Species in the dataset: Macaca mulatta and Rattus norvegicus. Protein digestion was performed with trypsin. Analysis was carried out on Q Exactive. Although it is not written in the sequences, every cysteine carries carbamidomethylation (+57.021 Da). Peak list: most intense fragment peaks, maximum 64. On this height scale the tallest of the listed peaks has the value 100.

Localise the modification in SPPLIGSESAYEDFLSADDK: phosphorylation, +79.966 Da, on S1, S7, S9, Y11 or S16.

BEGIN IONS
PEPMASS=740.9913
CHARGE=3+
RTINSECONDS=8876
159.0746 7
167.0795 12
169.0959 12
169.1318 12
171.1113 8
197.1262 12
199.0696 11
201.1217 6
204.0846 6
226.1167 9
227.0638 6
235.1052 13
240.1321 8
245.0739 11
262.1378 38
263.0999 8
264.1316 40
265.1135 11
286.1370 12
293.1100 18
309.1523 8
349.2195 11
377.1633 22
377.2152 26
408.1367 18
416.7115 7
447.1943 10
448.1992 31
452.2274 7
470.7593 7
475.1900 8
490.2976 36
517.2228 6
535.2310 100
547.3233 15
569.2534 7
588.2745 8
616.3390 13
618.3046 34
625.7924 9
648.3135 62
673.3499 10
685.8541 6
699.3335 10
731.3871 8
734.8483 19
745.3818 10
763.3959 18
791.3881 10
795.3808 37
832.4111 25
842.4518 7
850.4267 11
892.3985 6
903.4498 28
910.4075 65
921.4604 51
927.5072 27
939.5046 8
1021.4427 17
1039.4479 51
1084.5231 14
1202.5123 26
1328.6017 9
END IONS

The modification is located at S1, i.e. S[+79.9663]PPLIGSESAYEDFLSADDK. For b4 at 475.1900 and b5 at 588.2745, S1 gives a match and placement on S7 gives none. The site that agrees with b4 at 475.1900 and b5 at 588.2745 is S1 and not S9. On the basis of b4 at 475.1900, b5 at 588.2745 and y10 at 1202.5123, the site that fits is S1, not Y11.

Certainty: confident
Labelled peaks: {"262.14": "y2", "377.16": "y3", "448.20": "y4", "535.23": "y5", "648.31": "y6", "795.38": "y7", "910.41": "y8", "1039.45": "y9", "1202.51": "y10", "475.19": "b4", "588.27": "b5", "517.22": "y5-18", "892.40": "y8-18", "447.19": "y8-17(2+)", "1021.44": "y9-18", "167.08": "b2-98", "264.13": "b3-98", "377.22": "b4-98", "490.30": "b5-98", "547.32": "b6-98", "763.40": "b8-98", "850.43": "b9-98", "921.46": "b10-98", "1084.52": "b11-98", "159.07": "internal SA", "171.11": "internal IG", "201.12": "internal LS", "227.06": "internal ED-18", "235.11": "internal AY", "245.07": "internal ED", "263.10": "internal DF", "265.11": "internal YE-28", "293.11": "internal YE", "408.14": "internal YED"}